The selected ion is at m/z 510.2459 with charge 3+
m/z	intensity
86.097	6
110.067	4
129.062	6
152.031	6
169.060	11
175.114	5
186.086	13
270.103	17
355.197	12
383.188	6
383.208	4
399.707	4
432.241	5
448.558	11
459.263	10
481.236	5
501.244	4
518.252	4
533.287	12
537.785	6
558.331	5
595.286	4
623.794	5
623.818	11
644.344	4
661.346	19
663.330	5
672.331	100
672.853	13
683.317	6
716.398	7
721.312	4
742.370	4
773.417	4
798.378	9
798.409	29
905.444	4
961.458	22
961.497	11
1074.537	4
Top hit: GQPGDIYHQTWAR
Probability: 0.99
Molecular formula: C68H97N21O20 | Theoretical neutral mass: 1527.7219 Da | Intensity explained: 64% | Bond coverage: 9 of 12 | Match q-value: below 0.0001 | Taxon: Homo sapiens
Fragment assignments: 86.097 L/I immonium, 169.060 b2-NH3, 186.086 b2, 399.707 y6++, 432.241 y3, 448.558 y11+++, 481.236 y7++, 533.287 y4, 537.785 y8++, 595.286 y9++, 623.794 y10++, 661.346 y5, 663.330 y11-H2O++, 672.331 y11++, 683.317 int(PGDIYH), 798.409 y6, 961.458 y7, 1074.537 y8

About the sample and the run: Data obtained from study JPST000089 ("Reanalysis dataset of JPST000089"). Taxonomy: Homo sapiens. Conditions of this sample: strain: TIG-120; material: dermal fibroblast cells. The protease used was trypsin. The mass spectrometer used for acquisition was TripleTOF 5600.